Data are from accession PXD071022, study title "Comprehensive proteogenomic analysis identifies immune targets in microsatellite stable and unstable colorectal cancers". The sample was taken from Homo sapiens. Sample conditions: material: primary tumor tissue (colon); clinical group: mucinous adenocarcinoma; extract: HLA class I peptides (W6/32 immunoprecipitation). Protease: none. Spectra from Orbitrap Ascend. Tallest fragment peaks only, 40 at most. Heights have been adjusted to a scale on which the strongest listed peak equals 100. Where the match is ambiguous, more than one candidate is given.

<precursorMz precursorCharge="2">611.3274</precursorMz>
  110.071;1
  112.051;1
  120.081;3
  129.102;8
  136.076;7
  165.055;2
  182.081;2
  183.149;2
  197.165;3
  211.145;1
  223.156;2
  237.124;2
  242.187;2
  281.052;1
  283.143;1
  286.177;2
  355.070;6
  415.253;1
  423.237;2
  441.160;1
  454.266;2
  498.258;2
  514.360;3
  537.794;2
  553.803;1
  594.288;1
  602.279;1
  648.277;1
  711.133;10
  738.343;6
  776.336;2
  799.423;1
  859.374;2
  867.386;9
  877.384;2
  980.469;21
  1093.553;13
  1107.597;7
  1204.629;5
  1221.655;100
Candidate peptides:
1) KLLEGEETRF (0.99)
PTMs: none | Formula: C54H88N14O18 | Matched intensity: 64% | Backbone bonds with an ion: 5 of 9 | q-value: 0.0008 | Order not fixed by the main ion series: G5-E7, T8-F10
Peaks accounted for:
120.081  imm(F)
242.187  b2
423.237  y3
738.343  y6
799.423  b7
867.386  y7
980.469  y8
1093.553  y9
1221.655  precursor